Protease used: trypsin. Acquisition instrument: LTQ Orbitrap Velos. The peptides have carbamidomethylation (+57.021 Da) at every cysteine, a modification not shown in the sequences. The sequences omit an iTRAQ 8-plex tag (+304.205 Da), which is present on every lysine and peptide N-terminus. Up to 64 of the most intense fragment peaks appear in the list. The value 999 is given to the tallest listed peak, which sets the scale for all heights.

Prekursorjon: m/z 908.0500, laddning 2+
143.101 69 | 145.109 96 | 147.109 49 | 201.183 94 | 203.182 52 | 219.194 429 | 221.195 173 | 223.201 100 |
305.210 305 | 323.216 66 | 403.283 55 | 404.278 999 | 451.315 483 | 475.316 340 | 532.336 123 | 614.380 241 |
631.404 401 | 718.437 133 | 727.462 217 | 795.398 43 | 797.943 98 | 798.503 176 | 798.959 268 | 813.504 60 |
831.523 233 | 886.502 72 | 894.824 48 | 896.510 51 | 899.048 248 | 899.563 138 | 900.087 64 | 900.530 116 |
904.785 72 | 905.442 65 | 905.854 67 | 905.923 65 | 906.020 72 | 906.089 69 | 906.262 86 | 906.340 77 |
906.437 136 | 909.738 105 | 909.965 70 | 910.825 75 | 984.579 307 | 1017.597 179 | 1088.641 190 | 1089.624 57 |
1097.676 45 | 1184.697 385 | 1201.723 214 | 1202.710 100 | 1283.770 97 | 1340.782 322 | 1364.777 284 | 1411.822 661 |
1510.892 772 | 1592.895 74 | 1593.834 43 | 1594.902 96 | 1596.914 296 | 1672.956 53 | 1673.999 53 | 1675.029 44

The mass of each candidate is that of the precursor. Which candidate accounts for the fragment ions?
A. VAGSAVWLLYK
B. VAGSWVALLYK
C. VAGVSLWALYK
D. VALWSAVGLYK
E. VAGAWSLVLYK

C, peptide VAGVSLWALYK.

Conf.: high
Peak annotations:
451.315  y1 +K
614.380  y2 +Y
727.462  y3 +L
798.503  y4 +A
984.579  y5 +W
1097.676  y6 +L
1184.697  y7 +S
1283.770  y8 +V
1340.782  y9 +G
1411.822  y10 +A
404.278  b1 +V
475.316  b2 +A
532.336  b3 +G
631.404  b4 +V
718.437  b5 +S
831.523  b6 +L
1017.597  b7 +W
1088.641  b8 +A
1201.723  b9 +L
1364.777  b10 +Y
813.504  b6-H2O
899.048  parent-H2O^2+
305.210  cleaved tag